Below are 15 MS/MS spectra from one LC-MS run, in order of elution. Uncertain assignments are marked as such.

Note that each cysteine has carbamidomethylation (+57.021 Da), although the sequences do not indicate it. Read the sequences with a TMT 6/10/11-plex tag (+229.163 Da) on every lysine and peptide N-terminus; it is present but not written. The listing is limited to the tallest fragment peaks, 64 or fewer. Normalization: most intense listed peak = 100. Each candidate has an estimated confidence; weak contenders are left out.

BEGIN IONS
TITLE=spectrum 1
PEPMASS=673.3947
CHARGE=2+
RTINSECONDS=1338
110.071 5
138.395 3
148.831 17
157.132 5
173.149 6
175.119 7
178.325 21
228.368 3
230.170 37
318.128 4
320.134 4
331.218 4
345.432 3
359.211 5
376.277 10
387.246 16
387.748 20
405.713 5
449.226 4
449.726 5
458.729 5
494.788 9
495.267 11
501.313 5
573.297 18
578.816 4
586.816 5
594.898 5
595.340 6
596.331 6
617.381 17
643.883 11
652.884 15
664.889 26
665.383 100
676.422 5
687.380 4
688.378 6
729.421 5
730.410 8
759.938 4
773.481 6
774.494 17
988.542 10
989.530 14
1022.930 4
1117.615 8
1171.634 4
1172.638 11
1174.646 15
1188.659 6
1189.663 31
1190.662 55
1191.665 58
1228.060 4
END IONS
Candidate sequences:
#1 EVDRPGSK	tentative
Measured neutral mass: 1344.775 Da
Marked peaks:
| m/z | ion |
|---|---|
| 230.170 | intact tag |
| 331.218 | a1 |
| 359.211 | b1 |
| 376.277 | y1 |
| 387.246 | y5^2+ |
| 617.381 | y4 |
| 664.889 | p-NH3^2+ |
| 729.421 | b4 |
| 773.481 | y5 |

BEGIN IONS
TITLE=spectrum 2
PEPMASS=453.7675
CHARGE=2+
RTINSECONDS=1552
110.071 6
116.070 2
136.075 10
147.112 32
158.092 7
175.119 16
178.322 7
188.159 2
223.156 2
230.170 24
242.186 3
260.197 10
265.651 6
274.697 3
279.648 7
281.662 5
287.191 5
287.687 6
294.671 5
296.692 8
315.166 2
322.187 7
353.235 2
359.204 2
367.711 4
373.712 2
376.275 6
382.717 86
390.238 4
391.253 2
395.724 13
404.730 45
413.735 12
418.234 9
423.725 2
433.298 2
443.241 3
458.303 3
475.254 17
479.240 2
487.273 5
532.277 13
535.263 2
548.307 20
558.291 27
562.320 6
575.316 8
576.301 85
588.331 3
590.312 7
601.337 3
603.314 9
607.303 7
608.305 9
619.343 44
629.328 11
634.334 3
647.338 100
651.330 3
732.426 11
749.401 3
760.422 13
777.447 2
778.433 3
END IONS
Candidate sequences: none found
Measured neutral mass: 905.520 Da

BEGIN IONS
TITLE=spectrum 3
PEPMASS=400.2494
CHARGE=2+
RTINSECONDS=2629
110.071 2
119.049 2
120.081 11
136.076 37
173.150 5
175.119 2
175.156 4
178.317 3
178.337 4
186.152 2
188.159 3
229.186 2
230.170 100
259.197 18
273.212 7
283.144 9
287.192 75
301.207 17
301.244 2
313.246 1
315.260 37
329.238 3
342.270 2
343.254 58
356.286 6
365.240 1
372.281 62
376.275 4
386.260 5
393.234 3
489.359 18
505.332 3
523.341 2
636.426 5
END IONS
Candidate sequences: no peptide assigned
Measured neutral mass: 798.484 Da

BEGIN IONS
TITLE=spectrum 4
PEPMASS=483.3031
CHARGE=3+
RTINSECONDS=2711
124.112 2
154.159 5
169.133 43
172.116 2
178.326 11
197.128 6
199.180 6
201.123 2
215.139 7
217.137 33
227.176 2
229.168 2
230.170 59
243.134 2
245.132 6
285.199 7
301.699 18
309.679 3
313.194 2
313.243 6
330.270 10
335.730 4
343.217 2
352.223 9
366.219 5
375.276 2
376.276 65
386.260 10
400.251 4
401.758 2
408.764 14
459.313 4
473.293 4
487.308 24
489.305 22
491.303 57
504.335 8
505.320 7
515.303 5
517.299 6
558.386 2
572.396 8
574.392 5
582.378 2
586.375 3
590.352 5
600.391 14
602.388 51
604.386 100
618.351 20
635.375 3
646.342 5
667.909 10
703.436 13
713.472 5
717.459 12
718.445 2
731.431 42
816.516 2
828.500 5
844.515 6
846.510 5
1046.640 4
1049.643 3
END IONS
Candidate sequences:
#1 GVTLFPIDK	doubtful
#2 GVTLFPDIK	doubtful
Measured neutral mass: 1446.887 Da
Marked peaks for the first candidate:
| m/z | ion |
|---|---|
| 230.170 | intact tag |
| 376.276 | y1 |
| 386.260 | b2 |
| 459.313 | a3 |
| 473.293 | y2-H2O |
| 487.308 | b3 |
| 491.303 | y2 |
| 572.396 | a4 |
| 582.378 | b4-H2O |
| 586.375 | y3-H2O |
| 600.391 | b4 |
| 604.386 | y3 |
| 816.516 | a6 |
| 844.515 | b6 |

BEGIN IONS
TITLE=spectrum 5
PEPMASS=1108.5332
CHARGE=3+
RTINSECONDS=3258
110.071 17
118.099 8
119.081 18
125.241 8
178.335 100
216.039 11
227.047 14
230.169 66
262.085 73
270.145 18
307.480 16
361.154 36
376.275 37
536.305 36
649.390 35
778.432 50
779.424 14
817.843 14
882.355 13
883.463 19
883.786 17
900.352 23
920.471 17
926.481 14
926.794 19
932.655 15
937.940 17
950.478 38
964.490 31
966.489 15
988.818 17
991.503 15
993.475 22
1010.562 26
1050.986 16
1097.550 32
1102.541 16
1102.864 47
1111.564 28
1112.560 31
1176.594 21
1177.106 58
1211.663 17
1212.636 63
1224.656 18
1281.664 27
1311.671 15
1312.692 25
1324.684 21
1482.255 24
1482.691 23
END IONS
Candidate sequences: unidentified
Measured neutral mass: 3322.578 Da

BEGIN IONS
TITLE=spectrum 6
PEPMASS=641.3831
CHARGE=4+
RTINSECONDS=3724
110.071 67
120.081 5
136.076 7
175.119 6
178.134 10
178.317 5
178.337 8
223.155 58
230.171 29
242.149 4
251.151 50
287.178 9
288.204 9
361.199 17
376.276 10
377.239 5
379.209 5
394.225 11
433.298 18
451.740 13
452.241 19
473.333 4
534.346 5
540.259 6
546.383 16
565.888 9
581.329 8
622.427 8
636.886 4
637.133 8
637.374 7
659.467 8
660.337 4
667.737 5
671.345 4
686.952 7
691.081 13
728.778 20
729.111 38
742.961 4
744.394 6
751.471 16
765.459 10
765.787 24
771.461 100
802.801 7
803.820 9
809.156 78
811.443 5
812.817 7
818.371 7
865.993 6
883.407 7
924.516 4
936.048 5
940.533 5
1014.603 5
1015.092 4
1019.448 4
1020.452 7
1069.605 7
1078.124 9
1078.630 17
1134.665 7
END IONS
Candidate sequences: no reliable match
Measured neutral mass: 2561.503 Da

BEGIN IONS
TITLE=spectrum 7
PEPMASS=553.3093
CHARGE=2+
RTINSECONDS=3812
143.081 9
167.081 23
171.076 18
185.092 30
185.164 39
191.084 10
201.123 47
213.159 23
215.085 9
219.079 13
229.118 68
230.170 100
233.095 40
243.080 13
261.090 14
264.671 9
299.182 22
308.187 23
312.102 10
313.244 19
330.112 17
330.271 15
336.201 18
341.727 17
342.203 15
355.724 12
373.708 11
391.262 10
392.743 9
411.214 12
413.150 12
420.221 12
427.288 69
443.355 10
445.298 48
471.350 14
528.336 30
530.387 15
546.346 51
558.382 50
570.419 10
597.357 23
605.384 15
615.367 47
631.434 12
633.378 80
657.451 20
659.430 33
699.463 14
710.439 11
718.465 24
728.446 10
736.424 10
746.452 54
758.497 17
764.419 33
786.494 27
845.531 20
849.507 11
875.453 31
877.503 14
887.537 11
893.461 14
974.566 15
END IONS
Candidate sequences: unassigned
Measured neutral mass: 1104.604 Da

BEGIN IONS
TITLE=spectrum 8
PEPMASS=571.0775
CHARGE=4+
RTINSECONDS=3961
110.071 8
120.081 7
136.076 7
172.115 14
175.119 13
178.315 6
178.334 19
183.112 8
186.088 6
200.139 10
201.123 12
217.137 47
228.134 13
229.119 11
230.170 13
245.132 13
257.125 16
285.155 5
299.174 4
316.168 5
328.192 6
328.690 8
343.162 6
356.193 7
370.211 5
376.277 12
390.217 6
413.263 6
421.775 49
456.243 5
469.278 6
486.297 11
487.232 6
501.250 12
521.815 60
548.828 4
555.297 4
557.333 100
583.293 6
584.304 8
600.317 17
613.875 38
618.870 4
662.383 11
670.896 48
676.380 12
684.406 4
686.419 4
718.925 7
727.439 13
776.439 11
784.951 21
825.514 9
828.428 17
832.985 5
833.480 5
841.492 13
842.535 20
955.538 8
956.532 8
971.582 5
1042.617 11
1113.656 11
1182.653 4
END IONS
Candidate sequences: no peptide assigned
Measured neutral mass: 2280.281 Da

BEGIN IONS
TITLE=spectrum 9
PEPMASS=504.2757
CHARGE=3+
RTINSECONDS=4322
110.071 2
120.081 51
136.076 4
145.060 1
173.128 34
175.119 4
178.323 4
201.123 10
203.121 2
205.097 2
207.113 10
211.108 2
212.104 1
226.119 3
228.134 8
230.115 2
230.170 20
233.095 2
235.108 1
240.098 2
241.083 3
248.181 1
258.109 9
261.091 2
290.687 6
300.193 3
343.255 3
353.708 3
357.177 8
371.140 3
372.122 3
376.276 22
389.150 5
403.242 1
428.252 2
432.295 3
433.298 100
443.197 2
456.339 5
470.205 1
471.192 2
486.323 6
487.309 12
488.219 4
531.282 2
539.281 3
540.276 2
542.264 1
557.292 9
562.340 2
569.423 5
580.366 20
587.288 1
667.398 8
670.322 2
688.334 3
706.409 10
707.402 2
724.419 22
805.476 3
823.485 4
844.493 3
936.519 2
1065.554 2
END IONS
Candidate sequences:
#1 CNTTVCLGK	doubtful
Measured neutral mass: 1509.805 Da
Marked peaks:
| m/z | ion |
|---|---|
| 230.170 | intact tag |
| 353.708 | y4^2+ |
| 376.276 | y1 |
| 403.242 | y5^2+ |
| 433.298 | y2 |
| 706.409 | y4 |
| 805.476 | y5 |

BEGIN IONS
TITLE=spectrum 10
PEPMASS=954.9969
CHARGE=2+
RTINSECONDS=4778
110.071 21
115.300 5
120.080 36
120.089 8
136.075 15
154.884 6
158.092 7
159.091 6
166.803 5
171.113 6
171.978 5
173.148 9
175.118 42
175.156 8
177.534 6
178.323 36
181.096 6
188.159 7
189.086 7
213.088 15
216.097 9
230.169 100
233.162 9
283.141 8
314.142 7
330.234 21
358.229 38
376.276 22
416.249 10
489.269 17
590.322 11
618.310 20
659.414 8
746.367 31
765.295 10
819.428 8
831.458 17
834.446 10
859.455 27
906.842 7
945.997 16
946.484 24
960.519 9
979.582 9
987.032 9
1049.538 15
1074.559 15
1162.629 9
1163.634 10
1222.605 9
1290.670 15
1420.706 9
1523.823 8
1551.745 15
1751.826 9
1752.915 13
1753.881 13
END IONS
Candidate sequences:
#1 QMEQISQFLQAAER selected as M+1	fairly confident
Share of listed intensity explained: 54%; Measured neutral mass: 1907.979 Da (M+1 peak)
Marked peaks:
| m/z | ion |
|---|---|
| 120.080 | imm F |
| 158.092 | y1-NH3 |
| 175.118 | y1 |
| 216.097 | int. SQ |
| 230.169 | intact tag |
| 330.234 | a1 |
| 358.229 | b1 |
| 489.269 | b2 |
| 590.322 | a3 |
| 618.310 | b3 |
| 746.367 | b4 |
| 831.458 | a5 |
| 834.446 | y7 |
| 859.455 | b5 |
| 946.484 | b6 |
| 1049.538 | y9 |
| 1162.629 | y10 |
| 1163.634 | y10 iso1 |
| 1290.670 | y11 |

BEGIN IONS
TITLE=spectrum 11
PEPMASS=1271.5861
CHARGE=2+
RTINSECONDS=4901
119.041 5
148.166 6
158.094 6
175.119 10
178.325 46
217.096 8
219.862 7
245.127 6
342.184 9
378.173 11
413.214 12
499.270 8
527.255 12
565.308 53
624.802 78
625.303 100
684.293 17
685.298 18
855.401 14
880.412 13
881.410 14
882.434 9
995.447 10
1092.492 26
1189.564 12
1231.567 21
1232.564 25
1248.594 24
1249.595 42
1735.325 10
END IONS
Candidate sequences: none found
Measured neutral mass: 2541.158 Da

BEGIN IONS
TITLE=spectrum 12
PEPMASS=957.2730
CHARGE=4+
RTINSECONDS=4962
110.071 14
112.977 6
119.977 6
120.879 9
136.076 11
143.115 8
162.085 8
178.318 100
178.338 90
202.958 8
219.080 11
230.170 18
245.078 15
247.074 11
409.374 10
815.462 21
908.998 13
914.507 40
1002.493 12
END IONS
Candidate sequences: unidentified
Measured neutral mass: 3825.063 Da

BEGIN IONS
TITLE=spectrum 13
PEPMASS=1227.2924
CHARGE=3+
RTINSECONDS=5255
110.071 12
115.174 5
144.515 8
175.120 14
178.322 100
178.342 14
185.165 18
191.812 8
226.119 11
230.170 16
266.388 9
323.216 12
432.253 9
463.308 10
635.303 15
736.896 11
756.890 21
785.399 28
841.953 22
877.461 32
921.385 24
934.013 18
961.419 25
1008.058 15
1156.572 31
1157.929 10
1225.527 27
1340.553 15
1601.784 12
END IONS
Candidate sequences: unidentified
Measured neutral mass: 3678.855 Da

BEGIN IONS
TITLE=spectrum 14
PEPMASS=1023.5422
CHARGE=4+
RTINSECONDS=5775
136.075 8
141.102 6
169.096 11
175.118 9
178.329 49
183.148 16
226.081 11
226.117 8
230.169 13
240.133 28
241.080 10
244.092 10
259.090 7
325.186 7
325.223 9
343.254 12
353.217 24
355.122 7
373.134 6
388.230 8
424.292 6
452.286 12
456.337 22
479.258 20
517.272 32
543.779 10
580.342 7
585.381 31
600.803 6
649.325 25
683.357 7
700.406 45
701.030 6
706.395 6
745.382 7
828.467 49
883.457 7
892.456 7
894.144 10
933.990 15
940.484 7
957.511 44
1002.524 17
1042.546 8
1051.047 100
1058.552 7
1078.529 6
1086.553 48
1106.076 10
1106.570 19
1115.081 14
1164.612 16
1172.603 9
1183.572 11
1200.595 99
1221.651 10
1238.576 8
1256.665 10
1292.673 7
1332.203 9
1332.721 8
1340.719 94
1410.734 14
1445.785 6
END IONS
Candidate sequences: unknown
Measured neutral mass: 4090.140 Da

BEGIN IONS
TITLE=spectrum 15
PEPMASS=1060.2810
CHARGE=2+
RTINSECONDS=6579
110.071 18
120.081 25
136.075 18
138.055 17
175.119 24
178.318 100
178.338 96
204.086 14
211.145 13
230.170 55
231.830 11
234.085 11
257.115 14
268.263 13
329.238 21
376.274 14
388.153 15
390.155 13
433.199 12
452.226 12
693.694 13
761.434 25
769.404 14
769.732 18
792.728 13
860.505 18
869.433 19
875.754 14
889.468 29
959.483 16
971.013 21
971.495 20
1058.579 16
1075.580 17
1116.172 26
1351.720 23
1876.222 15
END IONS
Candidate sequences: unidentified
Measured neutral mass: 2118.547 Da

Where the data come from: The biological material was derived from Homo sapiens. Proteins extracted in 8 M urea, reduced, alkylated, trypsin digested 14 h, TMT sixplex labelled, pooled, desalted, HPLC fractionated; nano-LC-MS/MS on Orbitrap Fusion Lumos in data-dependent acquisition. Conditions of this sample: material: cultured cells. Protease used: trypsin. For these measurements the instrument was Orbitrap Fusion Lumos and fragmentation was done by HCD.